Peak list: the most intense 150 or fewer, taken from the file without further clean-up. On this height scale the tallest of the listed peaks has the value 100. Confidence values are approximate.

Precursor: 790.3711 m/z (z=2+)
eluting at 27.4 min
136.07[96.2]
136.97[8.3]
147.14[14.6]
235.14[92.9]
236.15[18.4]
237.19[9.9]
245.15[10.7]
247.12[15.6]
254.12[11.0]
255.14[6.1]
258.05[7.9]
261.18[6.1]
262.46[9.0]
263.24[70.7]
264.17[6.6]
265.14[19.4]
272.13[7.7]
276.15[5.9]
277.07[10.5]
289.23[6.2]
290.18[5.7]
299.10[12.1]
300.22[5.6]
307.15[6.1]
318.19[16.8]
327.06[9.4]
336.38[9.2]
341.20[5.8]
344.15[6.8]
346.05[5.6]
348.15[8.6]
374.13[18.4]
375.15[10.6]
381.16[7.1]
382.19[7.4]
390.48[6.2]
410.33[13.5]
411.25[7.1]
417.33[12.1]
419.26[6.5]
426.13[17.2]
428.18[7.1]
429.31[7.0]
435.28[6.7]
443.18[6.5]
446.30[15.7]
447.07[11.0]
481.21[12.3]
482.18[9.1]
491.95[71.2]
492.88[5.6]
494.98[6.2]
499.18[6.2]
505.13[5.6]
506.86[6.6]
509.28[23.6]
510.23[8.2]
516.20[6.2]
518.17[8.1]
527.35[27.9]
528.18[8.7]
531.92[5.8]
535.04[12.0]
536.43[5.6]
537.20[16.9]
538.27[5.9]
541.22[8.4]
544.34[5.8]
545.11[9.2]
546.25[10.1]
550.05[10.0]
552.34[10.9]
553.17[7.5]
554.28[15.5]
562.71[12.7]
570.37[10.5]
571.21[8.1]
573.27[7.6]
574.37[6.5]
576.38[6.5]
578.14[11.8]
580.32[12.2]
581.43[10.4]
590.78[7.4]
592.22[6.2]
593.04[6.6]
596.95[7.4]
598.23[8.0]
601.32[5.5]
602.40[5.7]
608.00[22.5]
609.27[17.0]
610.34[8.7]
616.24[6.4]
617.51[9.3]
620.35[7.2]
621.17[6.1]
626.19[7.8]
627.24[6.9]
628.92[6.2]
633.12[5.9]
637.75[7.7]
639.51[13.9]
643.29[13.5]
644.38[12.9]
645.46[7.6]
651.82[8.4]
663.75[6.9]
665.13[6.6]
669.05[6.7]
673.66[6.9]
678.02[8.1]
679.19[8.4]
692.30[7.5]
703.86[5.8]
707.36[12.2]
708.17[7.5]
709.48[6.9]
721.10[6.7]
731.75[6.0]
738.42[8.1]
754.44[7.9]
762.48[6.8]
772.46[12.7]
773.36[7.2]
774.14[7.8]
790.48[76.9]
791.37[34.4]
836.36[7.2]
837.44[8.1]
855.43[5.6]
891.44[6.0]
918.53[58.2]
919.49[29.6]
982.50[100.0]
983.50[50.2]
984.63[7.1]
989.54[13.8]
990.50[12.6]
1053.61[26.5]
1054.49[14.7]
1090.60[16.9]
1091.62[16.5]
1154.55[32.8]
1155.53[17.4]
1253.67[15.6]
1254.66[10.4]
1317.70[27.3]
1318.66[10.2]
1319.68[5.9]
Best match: VYYTAPM(ox)EYAVEK (near certain, 99%)
Molecular formula: C73H106N14O23S
Calculated mass: 1578.7276 Da
Error: +0.0 ppm
Matched intensity: 39%
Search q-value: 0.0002
Protein match: Peptidase C39-like domain-containing protein (Ccel_2796, B8I7M2)
Protein positions: 128-140
Organism: Ruminiclostridium cellulolyticum
Observed mass: 1578.728 Da
Fragment assignments: 136.07: imm Y | 147.14: y1 | 235.14: a2 | 245.15: b2-H2O | 263.24: b2 | 276.15: y2 | 426.13: b3 | 446.30: y4 | 491.95: y8^2 | 509.28: b4-H2O | 510.23: b4-H2O iso1 | 527.35: b4 | 528.18: b4 iso1 | 570.37: a5 | 580.32: b5-H2O | 609.27: y5 | 610.34: y5 iso1 | 738.42: y6 | 982.50: y8 | 983.50: y8 iso1 | 1053.61: y9 | 1054.49: y9 iso1 | 1154.55: y10 | 1155.53: y10 iso1 | 1317.70: y11 | 1318.66: y11 iso1

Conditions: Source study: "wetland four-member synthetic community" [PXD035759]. The sample: organism: Ruminiclostridium cellulolyticum + Desulfovibrio vulgaris + Methanospirillum hungatei + Methanosaeta concilii; strain: H10 + Hildenborough + JF-1 + GP6; material: cells (quad-culture cell pellet); medium: modified VM medium with 10 g/L cellulose. Protein digestion was performed with trypsin. Acquired on LTQ Orbitrap Elite with HCD. MS2 resolution: low (0.5 m/z tolerance).